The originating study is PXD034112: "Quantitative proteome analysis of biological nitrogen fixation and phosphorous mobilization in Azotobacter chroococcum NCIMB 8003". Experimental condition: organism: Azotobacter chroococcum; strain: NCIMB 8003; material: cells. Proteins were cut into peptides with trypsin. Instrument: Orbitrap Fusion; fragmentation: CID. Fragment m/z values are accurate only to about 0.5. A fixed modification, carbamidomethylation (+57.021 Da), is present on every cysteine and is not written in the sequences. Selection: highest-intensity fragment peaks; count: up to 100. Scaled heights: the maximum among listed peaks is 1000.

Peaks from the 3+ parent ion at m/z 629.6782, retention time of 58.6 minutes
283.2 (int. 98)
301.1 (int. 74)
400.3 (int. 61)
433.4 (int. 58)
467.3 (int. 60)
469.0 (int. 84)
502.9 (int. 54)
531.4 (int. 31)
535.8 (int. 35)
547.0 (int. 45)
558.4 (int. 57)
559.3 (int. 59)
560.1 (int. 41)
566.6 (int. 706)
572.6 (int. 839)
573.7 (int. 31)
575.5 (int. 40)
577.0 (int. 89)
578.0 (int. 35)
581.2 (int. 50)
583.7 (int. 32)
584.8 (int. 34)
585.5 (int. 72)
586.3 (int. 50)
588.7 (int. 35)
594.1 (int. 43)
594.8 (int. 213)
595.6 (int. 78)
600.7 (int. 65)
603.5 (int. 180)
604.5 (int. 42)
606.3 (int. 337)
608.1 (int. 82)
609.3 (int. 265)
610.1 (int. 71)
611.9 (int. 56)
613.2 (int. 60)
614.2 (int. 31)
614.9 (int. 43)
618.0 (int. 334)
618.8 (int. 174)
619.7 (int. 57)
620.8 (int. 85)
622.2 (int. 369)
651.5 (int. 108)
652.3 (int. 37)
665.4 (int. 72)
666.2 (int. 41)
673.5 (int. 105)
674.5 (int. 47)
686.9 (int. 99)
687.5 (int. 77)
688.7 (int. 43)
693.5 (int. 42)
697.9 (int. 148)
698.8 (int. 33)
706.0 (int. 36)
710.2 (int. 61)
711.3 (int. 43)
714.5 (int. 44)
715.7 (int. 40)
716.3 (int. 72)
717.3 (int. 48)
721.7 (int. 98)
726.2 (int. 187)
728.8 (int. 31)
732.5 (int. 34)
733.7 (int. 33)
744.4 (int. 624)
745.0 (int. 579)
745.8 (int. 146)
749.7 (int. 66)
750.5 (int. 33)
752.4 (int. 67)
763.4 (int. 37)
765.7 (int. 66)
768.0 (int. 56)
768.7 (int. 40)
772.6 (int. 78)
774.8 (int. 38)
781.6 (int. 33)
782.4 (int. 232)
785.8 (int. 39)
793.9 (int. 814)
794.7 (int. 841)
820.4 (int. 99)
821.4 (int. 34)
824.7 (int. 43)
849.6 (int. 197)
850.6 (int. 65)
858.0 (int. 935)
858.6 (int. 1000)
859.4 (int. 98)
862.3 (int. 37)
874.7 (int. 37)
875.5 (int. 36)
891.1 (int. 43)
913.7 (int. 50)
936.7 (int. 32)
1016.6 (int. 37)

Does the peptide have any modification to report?
No modifications to list.

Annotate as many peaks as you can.
763.4 (y7), 820.4 (y8 +G), 594.8 (y12++), 651.5 (y13++ +L), 686.9 (y14++ +A), 744.4 (y15++ +D), 793.9 (y16++ +V), 858.0 (y17++ +Q), 572.6 (y17+++), 606.3 (y18+++ +T), 301.1 (b3 +ATQ), 400.3 (b4 +V), 283.2 (b3-H2O), 469.0 (b10-H2O++), 821.4 (y8 isotope)

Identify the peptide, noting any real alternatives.
ATQVDALAIAIGTSHGAYK - very strong

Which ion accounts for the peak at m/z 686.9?
m/z 686.9 is due to y14++, that is, the last 14 residues (ALAIAIGTSHGAYK), charge 2+.

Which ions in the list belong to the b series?
b3 and b4.

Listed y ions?
y7, y8, y12, y13, y14, y15, y16, y17 and y18.

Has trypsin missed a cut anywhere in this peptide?
Count: 0.